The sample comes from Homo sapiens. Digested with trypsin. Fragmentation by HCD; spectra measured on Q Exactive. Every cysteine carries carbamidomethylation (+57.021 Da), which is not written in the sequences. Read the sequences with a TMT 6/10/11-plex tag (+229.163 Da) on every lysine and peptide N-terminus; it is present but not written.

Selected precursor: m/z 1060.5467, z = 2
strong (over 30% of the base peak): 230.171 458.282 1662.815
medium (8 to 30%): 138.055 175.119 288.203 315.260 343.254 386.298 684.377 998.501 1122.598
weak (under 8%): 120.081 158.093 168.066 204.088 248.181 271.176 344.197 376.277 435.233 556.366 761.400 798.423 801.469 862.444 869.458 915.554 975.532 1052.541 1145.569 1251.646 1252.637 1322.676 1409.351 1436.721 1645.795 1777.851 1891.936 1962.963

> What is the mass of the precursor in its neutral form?
2119.079 Da = 2 × (m/z − 1.00728).

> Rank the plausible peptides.
IDPENAEFLTALCELR 99%

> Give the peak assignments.
175.119 [y1], 288.203 [y2], 761.400 [y6], 862.444 [y7], 975.532 [y8], 1122.598 [y9], 1251.646 [y10], 1322.676 [y11], 1436.721 [y12], 1662.815 [y14], 1777.851 [y15], 343.254 [b1], 458.282 [b2], 684.377 [b4], 798.423 [b5], 869.458 [b6], 998.501 [b7], 1145.569 [b8], 158.093 [y1-NH3], 271.176 [y2-NH3], 1645.795 [y14-NH3], 315.260 [a1], 120.081 [Imm-F], 230.171 [tag ion]

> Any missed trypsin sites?
Missed cleavages: none.

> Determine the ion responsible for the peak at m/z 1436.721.
m/z 1436.721, ion y12, the last 12 residues (NAEFLTALCELR), charge 1+.

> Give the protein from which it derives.
Interferon-induced protein with tetratricopeptide repeats 5 (IFIT5, Q13325), residues 464 to 479.

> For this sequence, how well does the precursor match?
The mass error is -1.6 ppm, as the calculated m/z is 1060.5484.